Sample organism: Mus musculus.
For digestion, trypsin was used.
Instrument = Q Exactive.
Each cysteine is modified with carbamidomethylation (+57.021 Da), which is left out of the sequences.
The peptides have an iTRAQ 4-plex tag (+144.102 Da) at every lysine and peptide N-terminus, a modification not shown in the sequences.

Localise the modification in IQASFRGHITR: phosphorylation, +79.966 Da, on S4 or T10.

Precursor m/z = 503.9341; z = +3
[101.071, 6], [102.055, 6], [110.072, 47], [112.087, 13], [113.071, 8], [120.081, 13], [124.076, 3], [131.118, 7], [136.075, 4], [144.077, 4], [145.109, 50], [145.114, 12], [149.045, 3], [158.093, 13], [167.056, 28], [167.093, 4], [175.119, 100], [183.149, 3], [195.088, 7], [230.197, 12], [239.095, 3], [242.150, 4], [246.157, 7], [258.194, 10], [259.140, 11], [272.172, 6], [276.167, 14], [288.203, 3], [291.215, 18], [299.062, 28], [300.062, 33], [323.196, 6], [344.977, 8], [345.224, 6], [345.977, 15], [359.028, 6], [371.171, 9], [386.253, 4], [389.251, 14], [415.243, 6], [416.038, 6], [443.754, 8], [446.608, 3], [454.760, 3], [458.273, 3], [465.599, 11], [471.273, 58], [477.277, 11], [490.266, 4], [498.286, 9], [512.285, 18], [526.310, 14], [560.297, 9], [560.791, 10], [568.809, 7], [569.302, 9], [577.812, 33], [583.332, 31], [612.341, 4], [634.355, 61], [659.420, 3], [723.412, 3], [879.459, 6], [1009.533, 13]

The ions y2 at 276.167, y3 at 389.251 and y5 at 583.332 fit S4 and not T10. It sits on S4: IQAS[Phospho]FRGHITR.

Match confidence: 99%
Identified fragments: y1 at 175.119 | y2 at 276.167 | y3 at 389.251 | y4 at 526.310 | y5 at 583.332 | y7^2+ at 443.754 | b1 at 258.194 | b2 at 386.253 | y1-17 at 158.093 | y2-17 at 259.140 | y10-98^2+ at 577.812 | b6-98^2+ at 415.243 | b8-98^2+ at 512.285 | a1 at 230.197 | parent-98^3+ at 471.273 | internal GH-28 at 167.093 | internal GH at 195.088 | immonium Q at 101.071 | immonium H at 110.072 | immonium R-17 at 112.087 | immonium F at 120.081 | cleaved tag at 145.109